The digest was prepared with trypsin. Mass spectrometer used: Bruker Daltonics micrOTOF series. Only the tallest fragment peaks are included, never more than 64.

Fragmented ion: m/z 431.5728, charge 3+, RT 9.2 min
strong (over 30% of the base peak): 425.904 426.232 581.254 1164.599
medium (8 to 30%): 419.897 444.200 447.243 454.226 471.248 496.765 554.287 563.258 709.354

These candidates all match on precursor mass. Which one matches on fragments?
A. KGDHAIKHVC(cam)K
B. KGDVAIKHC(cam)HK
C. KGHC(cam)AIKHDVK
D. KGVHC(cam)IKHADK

The answer is KGDVAIKHC(cam)HK, option B. b and y ions matched: 2 for A, 7 for B, 2 for C and 2 for D.

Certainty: 0.99
Peak assignments:
| m/z | ion |
|---|---|
| 444.200 | y3 |
| 581.254 | y4 |
| 709.354 | y5 |
| 447.243 | y7++ |
| 554.287 | y9++ |
| 1164.599 | y10 |
| 471.248 | b5 |
| 454.226 | b5-NH3 |